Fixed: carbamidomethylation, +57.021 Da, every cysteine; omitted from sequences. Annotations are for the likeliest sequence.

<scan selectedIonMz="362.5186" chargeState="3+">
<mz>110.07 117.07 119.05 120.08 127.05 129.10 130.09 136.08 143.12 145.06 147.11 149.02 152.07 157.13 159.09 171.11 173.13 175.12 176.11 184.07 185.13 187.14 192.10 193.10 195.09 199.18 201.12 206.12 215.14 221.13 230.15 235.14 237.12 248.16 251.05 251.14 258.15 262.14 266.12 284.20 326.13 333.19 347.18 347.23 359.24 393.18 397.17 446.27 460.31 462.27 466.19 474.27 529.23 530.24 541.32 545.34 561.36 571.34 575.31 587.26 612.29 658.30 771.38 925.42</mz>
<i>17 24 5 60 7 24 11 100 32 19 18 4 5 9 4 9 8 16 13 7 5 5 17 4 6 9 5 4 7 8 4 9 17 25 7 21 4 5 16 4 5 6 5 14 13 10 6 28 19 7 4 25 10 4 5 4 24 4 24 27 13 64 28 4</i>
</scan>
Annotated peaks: 110.07 imm H; 117.07 a2; 127.05 b2-H2O; 129.10 y1-H2O; 130.09 y1-NH3; 145.06 b2; 147.11 y1; 184.07 b3-H2O; 258.15 int(SGL); 262.14 y2; 266.12 int(AGH); 284.20 int(GLI); 326.13 int(GHM); 393.18 y3; 397.17 int(AGHM); 530.24 y4; 587.26 y5; 658.30 y6; 771.38 y7
Proposed sequence: GSGLIAGHMS(+27.99)K
How sure: 90%
Explained intensity: 32%; Bonds covered: 8 of 10; Species: Trypanosoma brucei; Residues whose order the peaks leave open: G1-S2, G3-L4

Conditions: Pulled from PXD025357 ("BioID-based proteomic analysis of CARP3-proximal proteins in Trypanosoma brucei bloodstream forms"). The sample derives from Trypanosoma brucei. Digestion protease: trypsin. Which instrument? Q Exactive. Processing: isotope clusters collapsed and converted to charge 1; other peaks left as measured.